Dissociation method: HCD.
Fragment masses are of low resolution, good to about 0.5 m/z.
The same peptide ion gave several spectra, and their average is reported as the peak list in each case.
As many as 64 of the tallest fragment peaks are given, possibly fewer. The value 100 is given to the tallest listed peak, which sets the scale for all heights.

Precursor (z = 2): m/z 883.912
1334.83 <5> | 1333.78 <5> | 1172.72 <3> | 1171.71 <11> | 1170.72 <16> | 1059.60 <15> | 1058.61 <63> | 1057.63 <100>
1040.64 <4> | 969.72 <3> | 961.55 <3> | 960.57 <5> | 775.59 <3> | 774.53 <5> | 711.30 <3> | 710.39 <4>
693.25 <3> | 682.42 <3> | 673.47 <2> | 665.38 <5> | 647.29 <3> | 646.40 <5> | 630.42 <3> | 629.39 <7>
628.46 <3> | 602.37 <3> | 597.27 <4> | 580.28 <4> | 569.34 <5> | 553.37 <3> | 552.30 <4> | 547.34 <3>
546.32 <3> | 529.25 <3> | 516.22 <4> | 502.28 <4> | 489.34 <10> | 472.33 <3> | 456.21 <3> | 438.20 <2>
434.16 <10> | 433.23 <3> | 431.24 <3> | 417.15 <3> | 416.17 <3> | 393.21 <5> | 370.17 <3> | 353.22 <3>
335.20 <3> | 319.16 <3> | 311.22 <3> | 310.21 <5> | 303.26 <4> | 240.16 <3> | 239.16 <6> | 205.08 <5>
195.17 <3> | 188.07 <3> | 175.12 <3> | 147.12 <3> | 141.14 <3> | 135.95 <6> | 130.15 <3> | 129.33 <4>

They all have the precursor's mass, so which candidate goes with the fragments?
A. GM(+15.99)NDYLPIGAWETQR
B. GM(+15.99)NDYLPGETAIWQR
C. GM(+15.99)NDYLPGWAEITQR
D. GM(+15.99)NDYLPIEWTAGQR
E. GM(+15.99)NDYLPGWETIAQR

B
How many b and y ions does each candidate match? 12 for A, 16 for B, 13 for C, 13 for D and 12 for E.

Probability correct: 0.99
Peak assignments:
m/z 1057.63: y9
m/z 1058.61: y9 isotope
m/z 1170.72: y10
m/z 1171.71: y10 isotope
m/z 489.34: y3
m/z 434.16: b4
m/z 774.53: y6
m/z 569.34: a5
m/z 205.08: b2
m/z 960.57: y8
m/z 1334.83: y11 isotope
m/z 1333.78: y11
m/z 710.39: b6
m/z 580.28: b5-17
m/z 303.26: y2
m/z 597.27: b5
m/z 1040.64: y9-17
m/z 175.12: y1
m/z 693.25: b6-17
m/z 961.55: y8 isotope
m/z 602.37: y4
m/z 319.16: b3
m/z 775.59: y6 isotope
m/z 711.30: b6 isotope
m/z 417.15: b4-17
m/z 682.42: a6
m/z 416.17: b4-18
m/z 673.47: y5